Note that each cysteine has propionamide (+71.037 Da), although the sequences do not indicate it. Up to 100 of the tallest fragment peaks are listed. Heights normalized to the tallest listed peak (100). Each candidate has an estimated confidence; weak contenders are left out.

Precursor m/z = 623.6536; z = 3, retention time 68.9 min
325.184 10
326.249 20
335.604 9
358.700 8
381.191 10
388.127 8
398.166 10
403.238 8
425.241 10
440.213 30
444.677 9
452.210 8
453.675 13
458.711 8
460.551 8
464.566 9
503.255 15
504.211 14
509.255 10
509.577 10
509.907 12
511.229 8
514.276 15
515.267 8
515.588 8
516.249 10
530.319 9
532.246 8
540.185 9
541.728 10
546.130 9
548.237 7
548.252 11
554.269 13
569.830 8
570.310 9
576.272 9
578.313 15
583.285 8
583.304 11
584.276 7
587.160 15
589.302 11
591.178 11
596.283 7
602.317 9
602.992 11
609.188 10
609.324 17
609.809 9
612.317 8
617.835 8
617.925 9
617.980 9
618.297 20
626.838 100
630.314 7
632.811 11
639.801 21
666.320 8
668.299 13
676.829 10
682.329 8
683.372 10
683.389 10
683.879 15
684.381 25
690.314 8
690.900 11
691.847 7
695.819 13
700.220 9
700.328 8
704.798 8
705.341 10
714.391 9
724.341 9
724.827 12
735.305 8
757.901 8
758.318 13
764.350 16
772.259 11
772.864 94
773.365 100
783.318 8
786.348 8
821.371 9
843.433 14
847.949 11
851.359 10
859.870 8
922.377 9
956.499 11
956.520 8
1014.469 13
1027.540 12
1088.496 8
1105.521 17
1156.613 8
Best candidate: GGLEM[+15.9949]LPQALETHLTSR
Estimated confidence: 0.90
Elemental formula: C79H133N23O27S; Monoisotopic mass: 1867.9462 Da; Precursor mass error: -3.9 ppm; Bond coverage: 7 of 16; Neutral mass: 1867.939 Da; Order not fixed by the main ion series: G1-M5, T12-R17
Annotated peaks: 440.21 = b5-CH4SO, 504.21 = b5, 514.28 = y9²⁺, 578.31 = y10²⁺, 617.84 = y11-H2O²⁺, 617.98 = precursor-NH3³⁺, 626.84 = y11²⁺, 683.37 = y12²⁺, 683.88 = y12²⁺+i, 714.39 = y6, 843.43 = y7, 956.52 = y8, 1027.54 = y9

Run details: The sample under study is from Homo sapiens. Recorded for this sample: material: cerebral cortex; clinical group: chronic traumatic encephalopathy; extract: sarkosyl-insoluble fraction. The protease used was trypsin. MS/MS acquired on timsTOF Pro.